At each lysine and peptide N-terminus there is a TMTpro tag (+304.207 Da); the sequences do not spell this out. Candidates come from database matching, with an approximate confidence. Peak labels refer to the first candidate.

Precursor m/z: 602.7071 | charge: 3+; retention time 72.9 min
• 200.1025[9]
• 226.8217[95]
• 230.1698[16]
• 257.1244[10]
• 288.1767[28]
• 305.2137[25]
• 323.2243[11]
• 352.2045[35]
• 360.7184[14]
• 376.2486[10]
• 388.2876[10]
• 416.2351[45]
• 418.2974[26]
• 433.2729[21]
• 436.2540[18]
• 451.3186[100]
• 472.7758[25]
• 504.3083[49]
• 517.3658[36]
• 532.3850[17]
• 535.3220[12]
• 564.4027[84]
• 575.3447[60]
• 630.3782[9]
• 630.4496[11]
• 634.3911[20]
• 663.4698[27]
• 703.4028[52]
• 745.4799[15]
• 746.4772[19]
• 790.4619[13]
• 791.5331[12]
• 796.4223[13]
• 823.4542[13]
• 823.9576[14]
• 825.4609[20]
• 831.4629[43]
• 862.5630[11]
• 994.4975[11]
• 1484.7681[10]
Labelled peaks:
m/z 451.3186: y(1)
m/z 564.4027: y(2)
m/z 663.4698: y(3)
m/z 791.5331: y(4)
m/z 862.5630: y(5)
m/z 433.2729: b(1)
m/z 504.3083: b(2)
m/z 575.3447: b(3)
m/z 703.4028: b(4)
m/z 831.4629: b(5)
m/z 200.1025: int(AQ)
m/z 257.1244: int(QQ)
m/z 305.2137: intact tag
First choice: QAAQQLAQVLK (confident)
Calculated mass: 1805.1020 Da | Precursor error: -1.4 ppm | Bond coverage: 10 of 10 | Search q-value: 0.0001 | From protein: Glutathione-regulated K+ efflux antiporter (Bd0658, Q6MQ29) | Species: Bdellovibrio bacteriovorus

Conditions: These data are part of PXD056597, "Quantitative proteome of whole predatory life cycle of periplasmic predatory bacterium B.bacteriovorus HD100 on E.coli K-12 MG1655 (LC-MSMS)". This sample is of Bdellovibrio bacteriovorus HD100 origin. Experimental condition: strain: HD100 and K-12 MG1655; material: cell pellet; genotype: wild type; medium: Ca/HEPES buffer. The proteins underwent trypsin digestion. The instrument was Orbitrap Fusion Lumos.